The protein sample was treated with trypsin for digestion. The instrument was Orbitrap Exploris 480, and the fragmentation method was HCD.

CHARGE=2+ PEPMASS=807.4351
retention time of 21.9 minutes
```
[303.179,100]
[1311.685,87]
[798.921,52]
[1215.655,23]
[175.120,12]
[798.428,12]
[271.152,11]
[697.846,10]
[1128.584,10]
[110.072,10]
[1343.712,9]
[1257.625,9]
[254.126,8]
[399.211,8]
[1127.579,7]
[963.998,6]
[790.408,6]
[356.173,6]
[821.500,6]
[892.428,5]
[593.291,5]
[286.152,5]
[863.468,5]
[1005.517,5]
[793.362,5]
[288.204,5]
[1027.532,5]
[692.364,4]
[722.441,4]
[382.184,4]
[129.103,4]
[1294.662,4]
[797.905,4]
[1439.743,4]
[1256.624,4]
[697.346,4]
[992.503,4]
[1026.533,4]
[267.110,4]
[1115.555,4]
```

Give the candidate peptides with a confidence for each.
NRQPLLVNNFDQR, probability 99%

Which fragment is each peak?
303.18 [y2], 1311.69 [b11], 798.92 [prec-NH3++], 1215.66 [y10], 175.12 [y1], 798.43 [prec-H2O++], 271.15 [b2], 1343.71 [y11], 254.13 [b2-NH3], 399.21 [b3], 821.50 [b7], 892.43 [y7], 286.15 [y2-NH3], 1005.52 [y8], 793.36 [y6], 722.44 [b6], 382.18 [b3-NH3], 1294.66 [b11-NH3], 1439.74 [b12]